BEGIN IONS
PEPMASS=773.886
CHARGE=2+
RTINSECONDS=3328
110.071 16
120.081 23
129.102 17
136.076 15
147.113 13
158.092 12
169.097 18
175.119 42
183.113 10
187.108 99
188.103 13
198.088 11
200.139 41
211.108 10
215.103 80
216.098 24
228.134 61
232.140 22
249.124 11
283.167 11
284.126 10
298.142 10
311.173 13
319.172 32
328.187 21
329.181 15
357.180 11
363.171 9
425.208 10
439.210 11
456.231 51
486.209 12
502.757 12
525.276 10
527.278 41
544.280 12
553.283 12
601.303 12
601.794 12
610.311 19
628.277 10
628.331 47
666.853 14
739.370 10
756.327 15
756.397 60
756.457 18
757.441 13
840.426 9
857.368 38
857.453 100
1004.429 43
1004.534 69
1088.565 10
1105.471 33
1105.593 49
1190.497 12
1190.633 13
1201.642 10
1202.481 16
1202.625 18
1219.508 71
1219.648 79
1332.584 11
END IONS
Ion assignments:
175.119	y1
232.140	y2
319.172	y3
456.231	y4
215.103	b2
328.187	b3
158.092	y1-NH3
610.311	y6-H2O
425.208	b4-NH3
187.108	a2
311.173	int(INT-H2O)
329.181	int(INT)
110.071	Imm-H
120.081	Imm-F
Putative peptide: N[Deamidated]VINTFTQTAHSGR, probability 99%
Calculated monoisotopic mass: 1545.7536 Da | Bonds covered: 6 of 13 | Protein's organism: Homo sapiens | Measured neutral mass: 1545.757 Da | Order not fixed by the main ion series: N1-V2, N4-A10

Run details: The analysed material came from Homo sapiens. The sample: clinical group: histologically normal; time: adult; material: adrenal gland; extract: SDS-PAGE gel protein fractionation; method: gel fractionation, LTQ Orbitrap Elite; fraction: 14. The digestion used trypsin. Fragmentation type: HCD.